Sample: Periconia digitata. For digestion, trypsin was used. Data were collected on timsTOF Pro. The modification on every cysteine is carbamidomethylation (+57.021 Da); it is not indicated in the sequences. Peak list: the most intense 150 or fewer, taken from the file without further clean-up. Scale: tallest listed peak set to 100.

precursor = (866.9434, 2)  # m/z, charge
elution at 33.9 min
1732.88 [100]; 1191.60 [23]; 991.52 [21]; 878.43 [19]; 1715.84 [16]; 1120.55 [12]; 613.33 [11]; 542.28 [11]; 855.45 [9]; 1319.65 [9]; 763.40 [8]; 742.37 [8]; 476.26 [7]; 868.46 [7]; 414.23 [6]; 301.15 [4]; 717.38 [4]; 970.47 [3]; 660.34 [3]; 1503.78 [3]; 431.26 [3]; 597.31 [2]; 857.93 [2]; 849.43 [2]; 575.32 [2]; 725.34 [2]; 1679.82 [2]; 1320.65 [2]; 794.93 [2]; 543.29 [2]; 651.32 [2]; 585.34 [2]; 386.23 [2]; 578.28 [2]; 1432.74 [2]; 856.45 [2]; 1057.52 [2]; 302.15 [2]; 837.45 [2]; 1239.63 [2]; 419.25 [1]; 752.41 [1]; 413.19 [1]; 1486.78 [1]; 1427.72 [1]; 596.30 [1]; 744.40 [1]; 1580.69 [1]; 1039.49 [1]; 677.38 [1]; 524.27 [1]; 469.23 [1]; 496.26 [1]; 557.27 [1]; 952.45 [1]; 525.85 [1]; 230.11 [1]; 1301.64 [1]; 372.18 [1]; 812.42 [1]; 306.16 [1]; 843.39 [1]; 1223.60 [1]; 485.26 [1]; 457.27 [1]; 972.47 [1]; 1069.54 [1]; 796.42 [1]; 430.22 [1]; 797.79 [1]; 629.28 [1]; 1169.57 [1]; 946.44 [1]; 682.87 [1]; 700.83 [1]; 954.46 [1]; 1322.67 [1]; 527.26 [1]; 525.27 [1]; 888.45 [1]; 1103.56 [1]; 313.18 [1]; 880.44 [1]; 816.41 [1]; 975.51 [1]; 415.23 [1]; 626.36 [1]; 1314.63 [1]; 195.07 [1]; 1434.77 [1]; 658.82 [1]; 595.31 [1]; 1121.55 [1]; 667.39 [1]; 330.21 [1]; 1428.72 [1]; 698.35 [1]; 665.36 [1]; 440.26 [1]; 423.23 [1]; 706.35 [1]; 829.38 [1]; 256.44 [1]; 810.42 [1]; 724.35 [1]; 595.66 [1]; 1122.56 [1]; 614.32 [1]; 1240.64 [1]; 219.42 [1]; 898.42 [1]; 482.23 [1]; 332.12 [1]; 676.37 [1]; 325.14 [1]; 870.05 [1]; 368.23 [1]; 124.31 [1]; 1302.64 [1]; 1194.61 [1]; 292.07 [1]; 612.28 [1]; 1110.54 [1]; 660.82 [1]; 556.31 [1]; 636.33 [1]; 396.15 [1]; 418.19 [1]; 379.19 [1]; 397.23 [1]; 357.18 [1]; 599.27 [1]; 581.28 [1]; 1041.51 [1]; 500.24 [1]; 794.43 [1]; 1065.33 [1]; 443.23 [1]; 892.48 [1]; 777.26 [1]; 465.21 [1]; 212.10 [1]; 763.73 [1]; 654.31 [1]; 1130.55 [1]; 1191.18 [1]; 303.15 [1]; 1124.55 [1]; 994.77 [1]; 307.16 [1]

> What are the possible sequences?
TQALQAEIDSTVGIMR, 99%

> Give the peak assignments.
mz,ion
1732.88,parent
1191.60,y11
991.52,y9
878.43,y8
1120.55,y10
613.33,b6
542.28,b5
855.45,b8
1319.65,y12
763.40,y7
742.37,b7
476.26,y4
414.23,b4
301.15,b3
970.47,b9
660.34,y12++
1503.78,y14
857.93,parent-H2O++
575.32,y5
725.34,b7-NH3
1320.65,y12 isotope
543.29,b5 isotope
651.32,y12-H2O++
585.34,a6
1432.74,y13
856.45,b8 isotope
1057.52,b10
302.15,b3 isotope
837.45,b8-H2O
1239.63,b12-H2O
419.25,y3
752.41,y14++
1486.78,y14-NH3
1427.72,b14
596.30,y11++
1039.49,b10-H2O
524.27,b5-H2O
496.26,y9++
952.45,b9-H2O
230.11,b2
1301.64,y12-H2O
306.16,y2
525.27,b5-H2O isotope
816.41,y15++
1314.63,b13
595.31,b6-H2O
1121.55,y10 isotope
1428.72,b14 isotope
724.35,b7-H2O
1122.56,y10 2nd isotope
1240.64,b12-H2O isotope
676.37,y6
1302.64,y12-H2O isotope
212.10,b2-H2O
307.16,y2 isotope